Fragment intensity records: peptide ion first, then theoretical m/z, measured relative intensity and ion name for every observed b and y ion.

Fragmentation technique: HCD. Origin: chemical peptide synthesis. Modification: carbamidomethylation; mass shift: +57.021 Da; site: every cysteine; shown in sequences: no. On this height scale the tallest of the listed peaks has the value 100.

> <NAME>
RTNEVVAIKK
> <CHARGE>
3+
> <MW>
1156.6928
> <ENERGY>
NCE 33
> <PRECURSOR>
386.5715
#m/e	int	Ion
147.113	54	y1
275.208	33	y2
372.199	27	b3
388.292	11	y3
459.329	22	y4
501.242	100	b4
558.397	19	y5
600.310	23	b5

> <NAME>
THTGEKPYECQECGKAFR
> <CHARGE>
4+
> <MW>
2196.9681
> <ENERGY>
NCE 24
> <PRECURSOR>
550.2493
#m/e	int	Ion
175.119	2	y1
239.114	42	b2
322.187	1	y2
340.162	4	b3
369.689	5	y6++
393.224	3	y3
457.722	2	b8++
498.240	1	y8++
515.559	17	y12+++
558.257	2	y13+++
578.255	3	y9++
578.341	2	y5
620.279	17	y15+++
642.777	5	y10++
653.961	100	y16+++
666.288	2	b11++
724.308	4	y11++
730.809	3	b12++
738.372	4	y6
772.835	11	y12++

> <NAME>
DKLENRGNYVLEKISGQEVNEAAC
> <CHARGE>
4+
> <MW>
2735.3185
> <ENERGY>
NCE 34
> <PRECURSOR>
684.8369
#m/e	int	Ion
179.048	100	y1
244.129	3	b2
250.086	28	y2
321.123	1	y3
357.213	2	b3
464.236	1	b8++
486.256	1	b4
545.767	4	b9++
595.302	7	b10++
600.299	1	b5
649.009	1	b17+++
651.844	4	b11++
692.024	8	b18+++
716.365	4	b12++
725.046	3	b19+++
756.400	1	b6
763.061	4	b20+++
780.412	3	b13++
806.075	4	b21+++
836.954	4	b14++
880.471	2	b15++
908.981	1	b16++
927.464	1	b8
973.010	3	b17++
1037.532	7	b18++
1087.066	4	b19++
1090.528	1	b9
1144.088	2	b20++
1189.596	2	b10
1302.680	1	b11
1431.723	1	b12

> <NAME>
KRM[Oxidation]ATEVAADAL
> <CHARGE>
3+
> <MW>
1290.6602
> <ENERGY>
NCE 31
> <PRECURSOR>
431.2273
#m/e	int	Ion
132.102	100	y1
203.139	17	y2
367.187	23	b6++
416.721	44	b7++
452.239	56	b8++
487.758	17	b9++
503.276	24	b4
545.271	41	b10++
604.324	5	b5
733.366	28	b6
832.435	16	b7
903.472	9	b8
1089.536	5	b10

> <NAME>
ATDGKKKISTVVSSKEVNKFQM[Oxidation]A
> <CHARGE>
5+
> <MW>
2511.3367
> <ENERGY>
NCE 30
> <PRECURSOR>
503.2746
#m/e	int	Ion
173.092	16	b2
237.090	9	y2
344.201	4	b10+++
365.149	2	y3
365.216	4	b7++
377.224	3	b11+++
515.798	29	b10++
553.981	3	b16+++
555.784	4	y9++
565.332	100	b11++
587.004	6	b17+++
599.300	5	y10++
601.330	4	b6
614.867	9	b12++
640.312	3	y5
642.816	42	y11++
692.350	18	y12++
729.425	4	b7
754.355	6	y6
853.424	4	y7

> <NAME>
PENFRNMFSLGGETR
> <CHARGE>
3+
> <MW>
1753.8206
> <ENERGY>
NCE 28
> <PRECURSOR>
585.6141
#m/e	int	Ion
175.119	3	y1
227.103	18	b2
260.130	1	y5++
276.167	23	y2
316.672	6	y6++
322.661	2	b5++
341.146	5	b3
360.188	1	y7++
379.683	9	b6++
445.203	23	b7++
462.231	16	y4
518.737	12	b8++
519.252	100	y5
562.253	21	b9++
618.795	5	b10++
632.336	29	y6
634.314	5	y11++
647.306	1	b11++
707.848	11	y12++
719.368	57	y7
740.338	2	b13++
758.358	6	b6
764.870	77	y13++
829.391	65	y14++
866.437	15	y8
889.398	15	b7
1036.467	7	b8
1111.520	1	y10
1123.499	12	b9

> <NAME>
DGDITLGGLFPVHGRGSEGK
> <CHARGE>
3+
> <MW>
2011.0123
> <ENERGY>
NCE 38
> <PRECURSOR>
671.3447
#m/e	int	Ion
147.113	7	y1
173.056	33	b2
204.134	11	y2
288.083	100	b3
333.177	2	y3
401.167	7	b4
414.210	21	y8++
463.744	5	y9++
477.230	3	y5
502.214	10	b5
512.270	51	y10++
585.804	24	y11++
633.331	3	y6
642.346	2	y12++
670.857	5	y13++
690.351	26	b14++
690.353	26	y7
699.368	20	y14++
755.910	8	y15++
806.434	9	y16++
827.412	28	y8
862.976	1	y17++
926.480	11	y9
989.494	1	b10
1023.533	85	y10
1170.601	14	y11
1283.686	2	y12
1397.728	6	y14

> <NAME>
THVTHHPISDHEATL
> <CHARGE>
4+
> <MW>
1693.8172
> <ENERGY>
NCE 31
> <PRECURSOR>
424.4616
#m/e	int	Ion
132.102	55	y1
233.150	4	y2
239.114	67	b2
338.182	26	b3
357.178	32	b6++
421.539	56	b11+++
439.230	9	b4
464.553	100	b12+++
488.232	47	b13+++
521.915	4	b14+++
563.275	55	b10++
576.289	34	b5
631.805	37	b11++
696.326	9	b12++
713.348	21	b6
731.845	3	b13++
1125.544	6	b10

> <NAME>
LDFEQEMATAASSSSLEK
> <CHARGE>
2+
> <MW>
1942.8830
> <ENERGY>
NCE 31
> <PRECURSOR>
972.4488
#m/e	int	Ion
147.113	7	y1
229.118	26	b2
276.155	11	y2
376.187	30	b3
389.239	11	y3
476.271	20	y4
505.229	26	b4
563.304	20	y5
633.288	16	b5
650.336	25	y6
720.338	2	y14++
737.368	60	y7
762.330	27	b6
808.405	71	y8
879.442	63	y9
893.371	8	b7
964.408	7	b8
980.490	100	y10
1051.527	100	y11
1065.456	3	b9
1182.567	79	y12
1311.610	54	y13
1439.668	24	y14
1568.711	7	y15
1715.779	2	y16

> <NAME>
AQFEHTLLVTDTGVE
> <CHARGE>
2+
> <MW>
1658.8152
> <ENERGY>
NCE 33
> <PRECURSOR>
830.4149
#m/e	int	Ion
148.060	52	y1
200.103	22	b2
247.129	38	y2
304.150	9	y3
347.171	4	b3
405.198	15	y4
414.206	2	b7++
470.748	14	b8++
476.214	3	b4
520.282	11	b9++
570.806	10	b10++
613.273	21	b5
621.273	5	y6
628.320	10	b11++
657.333	1	y12++
678.843	6	b12++
707.354	3	b13++
714.321	38	b6
720.341	1	y7
827.405	57	b7
940.489	100	b8
1039.557	80	b9
1140.605	10	b10
1255.632	13	b11
1313.658	1	y12
1356.679	4	b12
1413.701	17	b13

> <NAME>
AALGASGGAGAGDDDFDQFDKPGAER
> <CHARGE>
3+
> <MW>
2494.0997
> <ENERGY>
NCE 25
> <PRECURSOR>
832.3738
#m/e	int	Ion
143.081	20	b2
175.119	11	y1
256.166	14	b3
304.162	4	y2
313.187	20	b4
329.188	6	y6++
384.224	24	b5
471.256	7	b6
524.265	5	y9++
528.278	7	b7
529.273	45	y5
585.299	9	b8
655.312	11	y11++
656.336	15	b9
657.368	29	y6
712.826	8	y12++
770.339	11	y13++
784.395	7	b11
827.853	10	y14++
856.363	50	y15++
891.882	19	y16++
919.463	7	y8
920.393	100	y17++
955.911	25	y18++
984.422	49	y19++
1012.933	81	y20++
1047.522	10	y9
1056.449	87	y21++
1091.967	20	y22++
1120.478	35	y23++
1177.020	8	y24++
1309.617	6	y11

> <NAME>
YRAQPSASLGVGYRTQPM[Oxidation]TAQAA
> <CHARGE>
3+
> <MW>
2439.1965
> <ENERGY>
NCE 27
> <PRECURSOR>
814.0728
#m/e	int	Ion
161.092	10	y2
289.151	8	y3
360.188	1	y4
431.214	3	b8++
461.235	2	y5
487.756	4	b9++
516.267	12	b10++
519.267	3	b4
565.801	7	b11++
594.312	3	b12++
705.324	12	y7
753.894	10	b14++
774.389	2	b7
804.418	6	b15++
861.421	6	b8
868.447	100	b16++
974.505	6	b9
990.491	20	b18++
1031.527	10	b10
1041.015	14	b19++
1076.534	47	b20++
1140.563	25	b21++
1310.616	3	y12

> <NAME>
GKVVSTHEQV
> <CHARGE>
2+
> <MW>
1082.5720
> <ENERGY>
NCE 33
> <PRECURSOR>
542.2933
#m/e	int	Ion
118.086	2	y1
186.124	100	b2
246.145	5	y2
285.192	53	b3
355.203	2	b7++
375.187	3	y3
384.261	15	b4
419.725	7	b8++
471.293	2	b5
483.754	10	b9++
512.246	26	y4
513.783	2	y9++
572.340	1	b6
613.294	13	y5
700.326	46	y6
709.399	6	b7
799.394	61	y7
838.442	9	b8
898.463	48	y8
966.500	1	b9